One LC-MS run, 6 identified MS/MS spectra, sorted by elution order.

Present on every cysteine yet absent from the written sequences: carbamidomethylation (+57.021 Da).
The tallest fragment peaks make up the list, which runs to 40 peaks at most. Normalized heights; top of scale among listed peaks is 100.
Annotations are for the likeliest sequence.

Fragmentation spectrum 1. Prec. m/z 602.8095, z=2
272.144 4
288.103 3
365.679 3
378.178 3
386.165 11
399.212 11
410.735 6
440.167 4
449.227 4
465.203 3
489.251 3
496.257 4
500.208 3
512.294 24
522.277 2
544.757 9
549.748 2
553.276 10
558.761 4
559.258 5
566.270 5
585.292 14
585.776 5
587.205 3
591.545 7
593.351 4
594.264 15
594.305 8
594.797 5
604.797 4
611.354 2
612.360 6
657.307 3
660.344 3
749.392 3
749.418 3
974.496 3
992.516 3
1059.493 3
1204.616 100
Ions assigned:
399.21: y3 +SHR
512.29: y4 +I
611.35: y5 +V
496.26: y9^2
553.28: y10^2 +N
386.17: b4
594.26: b6 +AH
593.35: y5-H2O
974.50: y9-NH3
544.76: y10-NH3^2
566.27: a6
594.31: precursor-NH3^2
1204.62: precursor
Interpretation: VNGDAHVISHR
How sure: confident, 99%
Runners-up: nothing close
Modified residues: none
Molecular formula: C50H81N19O16
Precursor neutral mass: 1203.604 Da

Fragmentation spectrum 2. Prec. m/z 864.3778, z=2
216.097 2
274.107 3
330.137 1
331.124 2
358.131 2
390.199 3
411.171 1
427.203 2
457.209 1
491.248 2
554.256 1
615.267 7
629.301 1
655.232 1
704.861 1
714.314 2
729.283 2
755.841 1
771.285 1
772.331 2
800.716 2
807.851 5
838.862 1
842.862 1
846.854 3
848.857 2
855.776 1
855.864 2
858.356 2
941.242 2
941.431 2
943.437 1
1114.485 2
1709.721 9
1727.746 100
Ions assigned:
390.20: y3 +QDK
491.25: y4 +T
941.43: y8
714.31: y13^2
615.27: b6
855.86: precursor-NH3^2
1727.75: precursor
Interpretation: NADTNVGDTPDHTQDK
How sure: probable, 90%
Runners-up: nothing close
Modified residues: none
Molecular formula: C68H106N22O31
Precursor neutral mass: 1726.741 Da

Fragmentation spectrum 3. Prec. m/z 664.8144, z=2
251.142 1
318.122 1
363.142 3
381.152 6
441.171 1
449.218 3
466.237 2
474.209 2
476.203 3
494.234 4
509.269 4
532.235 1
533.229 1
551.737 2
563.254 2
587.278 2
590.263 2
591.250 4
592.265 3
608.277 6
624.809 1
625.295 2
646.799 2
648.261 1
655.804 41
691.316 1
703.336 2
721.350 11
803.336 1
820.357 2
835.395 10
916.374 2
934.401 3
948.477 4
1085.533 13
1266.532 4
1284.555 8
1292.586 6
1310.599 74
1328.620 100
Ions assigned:
509.27: y4
721.35: y6 +PD
835.40: y7 +N
948.48: y8 +I
1085.53: y9 +H
381.15: b3 +QDH
494.23: b4 +I
608.28: b5 +N
820.36: b7 +PD
934.40: b8 +N
703.34: y6-H2O
592.27: y10-NH3^2
363.14: b3-H2O
590.26: b5-H2O
591.25: b5-NH3
803.34: b7-NH3
532.24: b9-H2O^2
466.24: a4
655.80: precursor-H2O^2
1328.62: precursor
441.17: int(NPDN)
Interpretation: QDHINPDNFTK
How sure: confident, 99%
Runners-up: nothing close
Modified residues: none
Molecular formula: C57H85N17O20
Precursor neutral mass: 1327.614 Da

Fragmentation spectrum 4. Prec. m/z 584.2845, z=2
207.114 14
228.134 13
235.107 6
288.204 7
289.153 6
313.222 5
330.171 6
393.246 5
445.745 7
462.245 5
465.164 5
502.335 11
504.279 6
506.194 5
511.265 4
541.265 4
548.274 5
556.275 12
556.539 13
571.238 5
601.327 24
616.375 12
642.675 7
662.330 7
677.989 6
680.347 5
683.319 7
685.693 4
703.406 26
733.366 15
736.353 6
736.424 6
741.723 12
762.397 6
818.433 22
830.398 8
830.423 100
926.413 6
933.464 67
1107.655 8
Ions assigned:
703.41: y6
818.43: y7 +D
933.46: y8 +D
235.11: b2 +FS
465.16: b4 +DD
207.11: a2
Interpretation: FSDDPKTTTR
How sure: probable, 90%
Runners-up: nothing close
Modified residues: none
Molecular formula: C49H78N14O19
Precursor neutral mass: 1166.554 Da

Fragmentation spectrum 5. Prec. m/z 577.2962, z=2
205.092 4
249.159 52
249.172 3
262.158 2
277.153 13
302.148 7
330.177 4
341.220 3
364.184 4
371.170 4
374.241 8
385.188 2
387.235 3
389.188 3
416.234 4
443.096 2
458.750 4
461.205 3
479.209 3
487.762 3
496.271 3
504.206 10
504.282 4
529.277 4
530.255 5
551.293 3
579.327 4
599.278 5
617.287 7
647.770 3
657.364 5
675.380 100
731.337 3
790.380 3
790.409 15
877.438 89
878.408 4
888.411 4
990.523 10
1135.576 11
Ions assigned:
374.24: y3 +LNK
675.38: y6 +PGF
790.41: y7 +D
877.44: y8 +S
990.52: y9 +I
277.15: b2 +YI
364.18: b3 +S
479.21: b4 +D
504.28: y4-NH3
461.21: b4-H2O
249.16: a2
302.15: int(PGF)
529.28: int(PGFLN)
Interpretation: YISDPGFLNK
How sure: confident, 99%
Runners-up: nothing close
Modified residues: none
Molecular formula: C54H80N12O16
Precursor neutral mass: 1152.578 Da

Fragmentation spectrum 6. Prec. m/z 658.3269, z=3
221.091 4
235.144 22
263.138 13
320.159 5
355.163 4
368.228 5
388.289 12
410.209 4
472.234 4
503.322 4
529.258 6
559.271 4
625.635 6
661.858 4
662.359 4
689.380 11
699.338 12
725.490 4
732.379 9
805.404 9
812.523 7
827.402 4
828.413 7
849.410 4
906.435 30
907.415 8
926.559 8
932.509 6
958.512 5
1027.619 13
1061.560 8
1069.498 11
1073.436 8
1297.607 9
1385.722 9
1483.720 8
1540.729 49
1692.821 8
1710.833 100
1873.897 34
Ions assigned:
388.29: y3 +LKK
503.32: y4 +D
689.38: y6 +GE
849.41: y7 +C
906.44: y8 +G
1069.50: y9 +Y
1297.61: y11 +DL
1483.72: y13 +SV
1540.73: y14 +G
827.40: y15^2 +L
1710.83: y16 +G
1873.90: y17 +Y
263.14: b2 +VY
320.16: b3 +G
1692.82: y16-H2O
235.14: a2
221.09: int(YG)
Interpretation: VYGLGSVDLYGCGEDLKK
How sure: confident, 99%
Runners-up: nothing close
Modified residues: only the fixed ones
Molecular formula: C87H137N21O29S
Precursor neutral mass: 1971.959 Da

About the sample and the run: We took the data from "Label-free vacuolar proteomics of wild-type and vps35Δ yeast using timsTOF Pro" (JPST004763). Sample origin: Saccharomyces cerevisiae. Sample conditions: strain: BY4741; material: isolated vacuoles; genotype: vps35 deletion; time: stationary phase. The proteins had been digested by trypsin. Instrument used: timsTOF Pro.